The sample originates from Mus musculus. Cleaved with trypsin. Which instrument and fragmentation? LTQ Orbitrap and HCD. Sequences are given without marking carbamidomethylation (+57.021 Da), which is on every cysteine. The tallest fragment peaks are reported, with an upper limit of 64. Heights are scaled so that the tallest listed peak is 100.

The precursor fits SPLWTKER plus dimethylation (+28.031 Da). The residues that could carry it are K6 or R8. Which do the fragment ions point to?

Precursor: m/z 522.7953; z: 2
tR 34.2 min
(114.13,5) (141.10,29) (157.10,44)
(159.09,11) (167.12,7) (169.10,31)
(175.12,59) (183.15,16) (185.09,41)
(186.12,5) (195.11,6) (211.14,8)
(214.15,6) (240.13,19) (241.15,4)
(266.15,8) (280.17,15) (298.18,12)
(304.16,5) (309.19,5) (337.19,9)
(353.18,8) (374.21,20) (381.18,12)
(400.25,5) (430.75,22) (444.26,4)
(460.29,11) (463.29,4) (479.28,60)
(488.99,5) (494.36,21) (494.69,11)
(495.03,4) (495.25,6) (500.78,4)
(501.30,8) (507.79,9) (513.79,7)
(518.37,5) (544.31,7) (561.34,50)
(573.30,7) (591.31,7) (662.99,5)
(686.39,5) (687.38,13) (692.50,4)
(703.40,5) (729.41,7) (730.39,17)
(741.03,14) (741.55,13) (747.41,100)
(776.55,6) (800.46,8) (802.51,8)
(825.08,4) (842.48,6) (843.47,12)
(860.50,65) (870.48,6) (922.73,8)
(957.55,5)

K6 bears the modification, and the peptide is SPLWTK(+28.03)ER. Take y1 at 175.12 and y2 at 304.16: this evidence fits K6 and not R8.

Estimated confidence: high
Fragment matches: 157.10 = a2, 159.09 = W immonium, 175.12 = y1, 183.15 = int PL-CO, 185.09 = b2, 211.14 = int PL, 280.17 = b3-H2O, 298.18 = b3, 304.16 = y2, 374.21 = y5++, 430.75 = y6++, 444.26 = int WTK(+28.03), 460.29 = y3, 479.28 = y7++, 513.79 = precursor-H2O++, 544.31 = y4-NH3, 561.34 = y4, 573.30 = int WTK(+28.03)E, 729.41 = y5-H2O, 730.39 = y5-NH3, 747.41 = y5, 842.48 = y6-H2O, 843.47 = y6-NH3, 860.50 = y6, 957.55 = y7